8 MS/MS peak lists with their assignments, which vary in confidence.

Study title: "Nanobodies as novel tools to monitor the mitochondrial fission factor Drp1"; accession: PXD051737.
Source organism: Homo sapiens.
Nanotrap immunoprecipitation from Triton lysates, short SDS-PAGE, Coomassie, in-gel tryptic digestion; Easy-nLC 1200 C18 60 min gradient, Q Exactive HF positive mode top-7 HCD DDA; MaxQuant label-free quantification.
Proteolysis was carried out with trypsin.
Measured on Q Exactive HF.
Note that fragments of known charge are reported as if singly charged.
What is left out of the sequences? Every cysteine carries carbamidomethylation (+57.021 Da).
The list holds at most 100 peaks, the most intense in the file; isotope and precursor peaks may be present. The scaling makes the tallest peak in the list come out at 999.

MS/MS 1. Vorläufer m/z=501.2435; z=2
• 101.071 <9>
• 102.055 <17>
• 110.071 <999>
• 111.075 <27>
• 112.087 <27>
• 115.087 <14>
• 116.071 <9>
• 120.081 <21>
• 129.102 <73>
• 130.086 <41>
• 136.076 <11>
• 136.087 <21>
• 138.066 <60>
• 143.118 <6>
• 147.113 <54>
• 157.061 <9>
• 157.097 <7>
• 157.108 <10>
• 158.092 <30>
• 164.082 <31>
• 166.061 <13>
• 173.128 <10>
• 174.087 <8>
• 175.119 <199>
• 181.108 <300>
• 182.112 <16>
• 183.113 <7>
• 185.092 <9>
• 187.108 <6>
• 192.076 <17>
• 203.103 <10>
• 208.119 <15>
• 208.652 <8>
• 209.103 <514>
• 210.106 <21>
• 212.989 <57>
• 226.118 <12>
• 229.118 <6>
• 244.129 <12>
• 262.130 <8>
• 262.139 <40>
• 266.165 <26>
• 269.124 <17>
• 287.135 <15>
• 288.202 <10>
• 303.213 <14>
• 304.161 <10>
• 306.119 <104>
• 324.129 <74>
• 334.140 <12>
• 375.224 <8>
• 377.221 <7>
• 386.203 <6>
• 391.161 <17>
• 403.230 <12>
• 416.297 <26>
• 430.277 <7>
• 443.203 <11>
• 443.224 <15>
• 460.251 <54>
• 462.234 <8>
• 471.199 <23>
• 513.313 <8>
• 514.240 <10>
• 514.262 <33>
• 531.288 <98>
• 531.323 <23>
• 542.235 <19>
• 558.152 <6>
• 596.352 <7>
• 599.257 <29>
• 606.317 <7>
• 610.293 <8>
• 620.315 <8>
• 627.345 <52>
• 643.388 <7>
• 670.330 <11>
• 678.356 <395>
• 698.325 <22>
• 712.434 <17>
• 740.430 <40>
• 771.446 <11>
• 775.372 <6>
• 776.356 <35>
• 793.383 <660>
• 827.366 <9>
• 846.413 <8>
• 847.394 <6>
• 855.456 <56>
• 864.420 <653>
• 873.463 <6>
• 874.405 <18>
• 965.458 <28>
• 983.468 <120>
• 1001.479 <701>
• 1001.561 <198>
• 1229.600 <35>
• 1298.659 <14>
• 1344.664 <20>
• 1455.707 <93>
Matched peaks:
175.119 y1 +R
304.161 y2 +E
403.230 y3 +V
460.251 y4 +G
531.288 y5 +A
678.356 y6 +F
793.383 y7 +D
864.420 y8 +A
209.103 b2 +HA
324.129 b3 +D
471.199 b4 +F
542.235 b5 +A
599.257 b6 +G
698.325 b7 +V
827.366 b8 +E
157.108 y1-18
158.092 y1-17
287.135 y2-17
386.203 y3-17
443.224 y4-17
514.262 y5-17
775.372 y7-18
776.356 y7-17
846.413 y8-18
847.394 y8-17
306.119 b3-18
181.108 a2
443.203 a4
514.240 a5
670.330 a7
1001.479 precursor
129.102 int. GV-28
157.097 int. GV
229.118 int. VE
334.140 int. ADF
391.161 int. DFAG
102.055 imm(E)
110.071 imm(H)
112.087 imm(R-17)
120.081 imm(F)
111.075 imm(H) 13C
182.112 a2 13C
210.106 b2 13C
ID: HADFAGVER, 99%
Molecular formula: C43H64N14O14; Protein: T-complex protein 1 subunit beta (CCT2, P78371); Protein positions: 314-322; Residues whose order the peaks leave open: none

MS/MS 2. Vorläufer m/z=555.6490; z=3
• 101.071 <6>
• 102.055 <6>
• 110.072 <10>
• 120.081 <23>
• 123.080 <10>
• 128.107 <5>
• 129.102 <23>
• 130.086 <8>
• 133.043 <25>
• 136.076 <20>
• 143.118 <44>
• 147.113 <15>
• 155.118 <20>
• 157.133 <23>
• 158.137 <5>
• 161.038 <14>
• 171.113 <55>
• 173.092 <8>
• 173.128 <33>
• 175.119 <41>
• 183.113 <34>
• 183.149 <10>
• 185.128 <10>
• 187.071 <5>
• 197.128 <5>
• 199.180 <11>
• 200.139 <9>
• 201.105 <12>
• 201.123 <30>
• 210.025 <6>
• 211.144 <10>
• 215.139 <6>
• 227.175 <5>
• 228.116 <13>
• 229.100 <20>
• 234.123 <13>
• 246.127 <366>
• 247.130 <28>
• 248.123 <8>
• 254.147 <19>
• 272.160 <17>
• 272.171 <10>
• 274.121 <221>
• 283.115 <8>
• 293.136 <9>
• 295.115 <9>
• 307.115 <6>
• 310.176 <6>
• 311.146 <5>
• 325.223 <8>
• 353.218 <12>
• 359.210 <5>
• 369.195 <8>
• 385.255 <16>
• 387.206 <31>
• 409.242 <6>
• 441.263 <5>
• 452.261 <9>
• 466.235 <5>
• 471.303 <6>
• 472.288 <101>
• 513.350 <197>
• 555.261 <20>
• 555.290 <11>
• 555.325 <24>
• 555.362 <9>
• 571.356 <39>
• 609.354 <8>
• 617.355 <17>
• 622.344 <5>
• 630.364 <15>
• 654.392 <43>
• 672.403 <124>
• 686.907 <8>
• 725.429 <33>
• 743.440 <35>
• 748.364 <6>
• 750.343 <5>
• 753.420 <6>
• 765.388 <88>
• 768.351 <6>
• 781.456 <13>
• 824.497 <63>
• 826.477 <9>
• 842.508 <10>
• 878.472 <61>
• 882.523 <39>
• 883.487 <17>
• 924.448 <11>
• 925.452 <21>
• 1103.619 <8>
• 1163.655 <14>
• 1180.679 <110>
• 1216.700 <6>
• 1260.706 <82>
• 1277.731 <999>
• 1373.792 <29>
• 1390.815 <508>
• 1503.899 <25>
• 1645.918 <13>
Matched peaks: -
ID: no confident match

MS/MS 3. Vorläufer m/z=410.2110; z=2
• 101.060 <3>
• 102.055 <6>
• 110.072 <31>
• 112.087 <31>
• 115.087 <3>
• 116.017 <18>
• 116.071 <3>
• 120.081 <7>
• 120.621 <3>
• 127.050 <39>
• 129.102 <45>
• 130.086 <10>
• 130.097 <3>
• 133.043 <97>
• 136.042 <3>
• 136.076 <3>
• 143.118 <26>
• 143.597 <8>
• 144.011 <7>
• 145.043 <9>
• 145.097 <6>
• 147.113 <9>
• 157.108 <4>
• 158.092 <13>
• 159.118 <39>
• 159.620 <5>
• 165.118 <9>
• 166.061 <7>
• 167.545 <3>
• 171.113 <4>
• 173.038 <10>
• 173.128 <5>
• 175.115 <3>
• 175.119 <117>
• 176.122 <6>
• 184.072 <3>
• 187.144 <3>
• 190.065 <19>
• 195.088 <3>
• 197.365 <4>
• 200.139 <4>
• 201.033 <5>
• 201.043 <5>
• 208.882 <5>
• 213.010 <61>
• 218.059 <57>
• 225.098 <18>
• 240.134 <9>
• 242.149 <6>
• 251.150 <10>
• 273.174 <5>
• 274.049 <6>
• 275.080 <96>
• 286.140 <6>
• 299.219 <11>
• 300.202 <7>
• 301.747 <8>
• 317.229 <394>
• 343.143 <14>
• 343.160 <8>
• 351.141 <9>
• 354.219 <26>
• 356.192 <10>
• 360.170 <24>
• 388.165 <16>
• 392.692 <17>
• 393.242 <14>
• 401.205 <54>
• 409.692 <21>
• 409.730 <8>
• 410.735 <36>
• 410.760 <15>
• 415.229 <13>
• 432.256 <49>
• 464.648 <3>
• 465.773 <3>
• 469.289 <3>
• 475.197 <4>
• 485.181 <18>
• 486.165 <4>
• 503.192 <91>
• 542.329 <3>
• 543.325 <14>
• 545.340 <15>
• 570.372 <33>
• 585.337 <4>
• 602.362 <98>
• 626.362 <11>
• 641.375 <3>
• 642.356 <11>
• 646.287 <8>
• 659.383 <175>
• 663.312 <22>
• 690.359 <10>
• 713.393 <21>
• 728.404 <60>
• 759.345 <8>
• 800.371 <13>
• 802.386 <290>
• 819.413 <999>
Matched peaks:
175.119 y1 +R
317.229 y2 +K[Methyl]
432.256 y3 +D
545.340 y4 +I
273.174 y4^2+
602.362 y5 +G
659.383 y6 +G
218.059 b2 +CG
275.080 b3 +G
388.165 b4 +I
503.192 b5 +D
157.108 y1-18
158.092 y1-17
299.219 y2-18
300.202 y2-17
415.229 y3-17
585.337 y5-17
641.375 y6-18
642.356 y6-17
485.181 b5-18
133.043 a1
190.065 a2
360.170 a4
475.197 a5
401.205 precursor-18^2+
819.413 precursor
143.118 int. GI-28
171.113 int. GI
286.140 int. GID
343.160 int. GGID
112.087 imm(R-17)
176.122 y1 13C
ID: CGGIDK[Methyl]R, 90%
Molecular formula: C32H58N12O11S; Residues whose order the peaks leave open: none

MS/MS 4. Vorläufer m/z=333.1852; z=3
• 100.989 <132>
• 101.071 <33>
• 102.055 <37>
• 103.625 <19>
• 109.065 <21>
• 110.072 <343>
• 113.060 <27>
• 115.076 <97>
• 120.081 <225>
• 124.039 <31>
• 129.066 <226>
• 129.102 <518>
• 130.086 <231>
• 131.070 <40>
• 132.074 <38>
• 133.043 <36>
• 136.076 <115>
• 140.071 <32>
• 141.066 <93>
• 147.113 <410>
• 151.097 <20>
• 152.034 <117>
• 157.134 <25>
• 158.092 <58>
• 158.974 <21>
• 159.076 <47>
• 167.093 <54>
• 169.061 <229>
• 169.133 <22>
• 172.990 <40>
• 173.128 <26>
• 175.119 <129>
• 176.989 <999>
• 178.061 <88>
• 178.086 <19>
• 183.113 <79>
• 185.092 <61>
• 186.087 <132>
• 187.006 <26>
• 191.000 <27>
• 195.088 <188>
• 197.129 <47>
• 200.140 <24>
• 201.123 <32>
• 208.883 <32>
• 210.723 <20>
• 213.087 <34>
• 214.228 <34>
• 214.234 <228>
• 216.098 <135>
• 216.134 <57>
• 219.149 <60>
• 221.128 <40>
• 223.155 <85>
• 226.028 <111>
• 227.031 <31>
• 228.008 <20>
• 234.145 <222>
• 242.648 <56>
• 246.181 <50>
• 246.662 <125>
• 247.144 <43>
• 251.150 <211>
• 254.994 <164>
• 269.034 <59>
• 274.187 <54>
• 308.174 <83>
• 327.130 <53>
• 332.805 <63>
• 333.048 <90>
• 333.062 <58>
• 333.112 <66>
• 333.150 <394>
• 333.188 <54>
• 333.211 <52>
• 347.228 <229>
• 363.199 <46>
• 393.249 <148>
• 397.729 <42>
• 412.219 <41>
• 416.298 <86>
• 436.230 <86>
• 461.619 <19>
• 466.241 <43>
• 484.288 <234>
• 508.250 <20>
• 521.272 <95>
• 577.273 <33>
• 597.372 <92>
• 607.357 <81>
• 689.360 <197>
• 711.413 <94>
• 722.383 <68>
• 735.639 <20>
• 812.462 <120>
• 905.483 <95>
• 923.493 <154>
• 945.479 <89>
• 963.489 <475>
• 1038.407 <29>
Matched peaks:
147.113 y1 +K
234.145 y2 +S
347.228 y3 +L
484.288 y4 +H
242.648 y4^2+
597.372 y5 +I
711.413 y6 +N
812.462 y7 +T
186.087 b2 +GQ
129.102 y1-18
130.086 y1-17
216.134 y2-18
397.729 y7-18^2+
923.493 y8-17
169.061 b2-17
158.092 a2
333.188 precursor^3+
466.241 int. TNIH
101.071 imm(Q)
110.072 imm(H)
ID: GQTNIHLSK, 99%
Molecular formula: C42H72N14O14; Protein: Calpain-2 catalytic subunit (CAPN2, P17655); Protein positions: 442-450; Residues whose order the peaks leave open: G1-Q2

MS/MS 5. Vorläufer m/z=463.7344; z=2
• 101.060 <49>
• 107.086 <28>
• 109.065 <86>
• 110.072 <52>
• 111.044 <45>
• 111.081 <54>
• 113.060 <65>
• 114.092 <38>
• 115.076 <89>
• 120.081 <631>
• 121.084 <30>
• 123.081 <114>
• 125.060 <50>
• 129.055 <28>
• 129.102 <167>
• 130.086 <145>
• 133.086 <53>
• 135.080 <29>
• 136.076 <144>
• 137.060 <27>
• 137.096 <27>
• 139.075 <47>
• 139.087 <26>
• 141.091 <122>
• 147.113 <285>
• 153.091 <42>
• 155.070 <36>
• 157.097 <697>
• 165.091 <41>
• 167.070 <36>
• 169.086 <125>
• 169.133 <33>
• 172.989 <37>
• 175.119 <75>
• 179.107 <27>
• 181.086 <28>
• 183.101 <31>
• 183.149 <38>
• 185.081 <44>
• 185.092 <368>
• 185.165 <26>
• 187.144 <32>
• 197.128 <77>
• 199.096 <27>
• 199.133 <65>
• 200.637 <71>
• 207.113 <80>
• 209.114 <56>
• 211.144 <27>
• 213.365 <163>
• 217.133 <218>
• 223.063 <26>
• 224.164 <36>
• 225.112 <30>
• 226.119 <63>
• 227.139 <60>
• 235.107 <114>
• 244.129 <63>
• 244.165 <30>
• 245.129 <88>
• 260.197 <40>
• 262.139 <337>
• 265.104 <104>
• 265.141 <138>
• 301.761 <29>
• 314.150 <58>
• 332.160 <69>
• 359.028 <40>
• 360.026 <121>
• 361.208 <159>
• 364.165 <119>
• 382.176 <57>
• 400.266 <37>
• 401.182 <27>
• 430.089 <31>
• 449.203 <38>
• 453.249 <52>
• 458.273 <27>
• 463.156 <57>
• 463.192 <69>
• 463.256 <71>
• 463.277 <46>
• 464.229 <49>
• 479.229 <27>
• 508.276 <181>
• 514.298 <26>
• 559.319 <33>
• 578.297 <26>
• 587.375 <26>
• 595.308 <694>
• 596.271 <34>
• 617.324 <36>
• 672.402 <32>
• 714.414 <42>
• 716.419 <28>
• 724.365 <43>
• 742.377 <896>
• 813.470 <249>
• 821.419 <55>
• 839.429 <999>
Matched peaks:
147.113 y1 +K
262.139 y2 +D
361.208 y3 +V
508.276 y4 +F
595.308 y5 +S
742.377 y6 +F
839.429 y7 +P
185.092 b2 +SP
332.160 b3 +F
129.102 y1-18
130.086 y1-17
244.129 y2-18
724.365 y6-18
821.419 y7-18
314.150 b3-18
401.182 b4-18
157.097 a2
207.113 int. FS-28
217.133 int. PF-28
235.107 int. FS
245.129 int. PF
364.165 int. FSF-18
382.176 int. FSF
449.203 int. SFVD
479.229 int. PFSF
578.297 int. PFSFV
120.081 imm(F)
121.084 imm(F) 13C
ID: SPFSFVDK, 99%
Molecular formula: C44H63N9O13; Protein: 5'-nucleotidase domain-containing protein 2 (NT5DC2, Q9H857); Protein positions: 270-277; Residues whose order the peaks leave open: none

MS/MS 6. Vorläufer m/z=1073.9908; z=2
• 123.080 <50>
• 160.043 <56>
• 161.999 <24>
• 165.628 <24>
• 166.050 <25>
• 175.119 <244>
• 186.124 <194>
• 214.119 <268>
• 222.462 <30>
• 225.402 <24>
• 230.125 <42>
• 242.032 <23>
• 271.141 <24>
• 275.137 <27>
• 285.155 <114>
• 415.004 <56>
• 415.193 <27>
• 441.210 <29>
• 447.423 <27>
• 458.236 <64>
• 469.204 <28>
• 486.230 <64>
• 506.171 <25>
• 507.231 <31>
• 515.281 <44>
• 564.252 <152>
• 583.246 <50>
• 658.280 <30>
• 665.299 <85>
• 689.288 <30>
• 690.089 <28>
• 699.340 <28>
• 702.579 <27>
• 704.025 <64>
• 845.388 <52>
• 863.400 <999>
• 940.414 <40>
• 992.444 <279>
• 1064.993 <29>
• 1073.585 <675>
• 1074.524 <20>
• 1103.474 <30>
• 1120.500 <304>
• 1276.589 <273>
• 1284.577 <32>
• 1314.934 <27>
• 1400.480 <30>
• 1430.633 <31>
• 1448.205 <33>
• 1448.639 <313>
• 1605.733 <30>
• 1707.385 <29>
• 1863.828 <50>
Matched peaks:
175.119 y1 +R
507.231 y3 +NW[Dioxidation]
564.252 y4 +G
665.299 y5 +T
863.400 y7 +PT
992.444 y8 +E
1120.500 y9 +Q
1276.589 y11 +GV
1448.639 y13 +GD
214.119 b2 +NV
285.155 b3 +A
486.230 b6 +SGG
699.340 b9 +GGV
1284.577 b15
845.388 y7-18
1103.474 y9-17
1430.633 y13-18
469.204 b6-17
583.246 b8-17
186.124 a2
458.236 a6
1064.993 precursor-18^2+
271.141 int. GGGV
689.288 int. PTTGNW[Dioxidation]
ID: NVASGGGGVGDGVQEPTTGNW[Dioxidation]R, 85%
Molecular formula: C87H135N29O35; Protein: Dynamin-1-like protein (DNM1L, O00429); Protein positions: 569-590; Residues whose order the peaks leave open: N1-V2, S4-G6, G7-V9, G10-D11, G12-V13, P16-T17, N20-W21

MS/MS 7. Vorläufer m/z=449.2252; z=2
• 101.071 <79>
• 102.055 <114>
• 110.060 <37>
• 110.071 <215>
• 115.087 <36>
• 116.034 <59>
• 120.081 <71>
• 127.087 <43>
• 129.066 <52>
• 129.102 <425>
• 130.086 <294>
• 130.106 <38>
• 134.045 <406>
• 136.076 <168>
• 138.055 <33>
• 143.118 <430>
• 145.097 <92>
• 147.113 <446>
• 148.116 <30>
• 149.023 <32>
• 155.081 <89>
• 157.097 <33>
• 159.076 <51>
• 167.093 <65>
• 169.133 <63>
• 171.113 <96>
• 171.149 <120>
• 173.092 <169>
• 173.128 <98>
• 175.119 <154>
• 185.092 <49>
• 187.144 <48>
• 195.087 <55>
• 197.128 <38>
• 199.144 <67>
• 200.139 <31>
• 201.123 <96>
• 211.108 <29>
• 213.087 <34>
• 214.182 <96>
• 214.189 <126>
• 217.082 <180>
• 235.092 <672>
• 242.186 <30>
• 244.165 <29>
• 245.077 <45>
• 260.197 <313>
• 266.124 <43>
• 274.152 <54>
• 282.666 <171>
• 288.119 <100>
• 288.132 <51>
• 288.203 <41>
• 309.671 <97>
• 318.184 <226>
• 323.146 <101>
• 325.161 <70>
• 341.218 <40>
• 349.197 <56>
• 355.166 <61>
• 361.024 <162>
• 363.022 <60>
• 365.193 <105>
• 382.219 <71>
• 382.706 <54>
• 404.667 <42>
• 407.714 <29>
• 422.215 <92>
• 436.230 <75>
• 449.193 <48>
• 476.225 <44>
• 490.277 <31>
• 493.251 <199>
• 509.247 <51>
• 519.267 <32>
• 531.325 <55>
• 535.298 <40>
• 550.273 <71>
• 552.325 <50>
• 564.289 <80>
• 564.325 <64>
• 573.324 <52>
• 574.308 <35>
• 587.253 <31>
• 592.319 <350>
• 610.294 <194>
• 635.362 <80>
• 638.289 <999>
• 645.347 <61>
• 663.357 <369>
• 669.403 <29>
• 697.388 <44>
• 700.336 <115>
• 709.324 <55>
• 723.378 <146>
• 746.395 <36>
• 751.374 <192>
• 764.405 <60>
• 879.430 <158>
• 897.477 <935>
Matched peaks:
134.045 y1 +D
235.092 y2 +T
171.113 b2 +GL
365.193 b4 +GH
493.251 b5 +Q
592.319 b6 +V
663.357 b7 +A
764.405 b8 +T
382.706 b8^2+
116.034 y1-18
217.082 y2-18
288.119 y3-18
709.324 y7-18
355.166 y7-18^2+
476.225 b5-17
574.308 b6-18
645.347 b7-18
746.395 b8-18
143.118 a2
200.139 a3
564.325 a6
635.362 a7
323.146 int. GHQ
422.215 int. GHQV
436.230 int. LGHQ
101.071 imm(Q)
110.071 imm(H)
ID: GLGHQVATD, 99%
Molecular formula: C37H60N12O14; Protein: RNA-splicing ligase RtcB homolog (RTCB, Q9Y3I0); Protein positions: 264-272; Residues whose order the peaks leave open: G1-L2, G3-H4

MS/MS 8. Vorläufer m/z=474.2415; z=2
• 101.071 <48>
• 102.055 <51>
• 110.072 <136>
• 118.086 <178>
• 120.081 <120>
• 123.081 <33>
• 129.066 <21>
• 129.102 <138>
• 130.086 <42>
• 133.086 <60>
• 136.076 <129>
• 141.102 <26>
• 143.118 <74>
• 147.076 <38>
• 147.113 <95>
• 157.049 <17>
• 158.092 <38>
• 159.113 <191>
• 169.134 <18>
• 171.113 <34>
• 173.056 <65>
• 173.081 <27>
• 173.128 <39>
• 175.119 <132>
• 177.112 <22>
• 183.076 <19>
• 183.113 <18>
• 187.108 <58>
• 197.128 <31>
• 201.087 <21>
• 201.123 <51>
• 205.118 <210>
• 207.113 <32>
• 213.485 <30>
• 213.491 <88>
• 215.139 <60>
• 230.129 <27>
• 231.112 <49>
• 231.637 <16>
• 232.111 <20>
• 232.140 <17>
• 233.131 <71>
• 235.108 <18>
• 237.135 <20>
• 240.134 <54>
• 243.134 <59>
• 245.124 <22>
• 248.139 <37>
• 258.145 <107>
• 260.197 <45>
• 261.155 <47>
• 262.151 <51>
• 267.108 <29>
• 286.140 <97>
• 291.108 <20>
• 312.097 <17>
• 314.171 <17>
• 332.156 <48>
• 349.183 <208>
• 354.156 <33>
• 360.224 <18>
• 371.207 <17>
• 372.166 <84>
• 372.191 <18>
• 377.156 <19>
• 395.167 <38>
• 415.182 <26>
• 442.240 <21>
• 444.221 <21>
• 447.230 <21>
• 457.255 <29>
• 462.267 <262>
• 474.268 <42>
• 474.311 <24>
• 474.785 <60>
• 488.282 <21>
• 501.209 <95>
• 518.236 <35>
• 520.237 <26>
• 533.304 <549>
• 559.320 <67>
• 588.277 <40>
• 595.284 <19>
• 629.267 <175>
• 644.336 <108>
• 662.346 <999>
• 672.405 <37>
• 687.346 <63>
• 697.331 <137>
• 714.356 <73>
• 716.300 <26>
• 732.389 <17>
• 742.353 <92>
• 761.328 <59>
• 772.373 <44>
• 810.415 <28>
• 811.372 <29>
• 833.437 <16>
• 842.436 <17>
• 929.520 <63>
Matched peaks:
175.119 y1 +R
262.151 y2 +S
349.183 y3 +S
462.267 y4 +L
231.637 y4^2+
533.304 y5 +A
662.346 y6 +E
173.056 b2 +DG
286.140 b3 +I
415.182 b4 +E
158.092 y1-17
245.124 y2-17
332.156 y3-17
644.336 y6-18
258.145 a3
314.171 int. IEA
102.055 imm(E)
ID: DGIEALSSR, 99%
Molecular formula: C38H66N12O16; Protein: Ubiquitin carboxyl-terminal hydrolase 24 (USP24, Q9UPU5); Protein positions: 1263-1271; Residues whose order the peaks leave open: D1-G2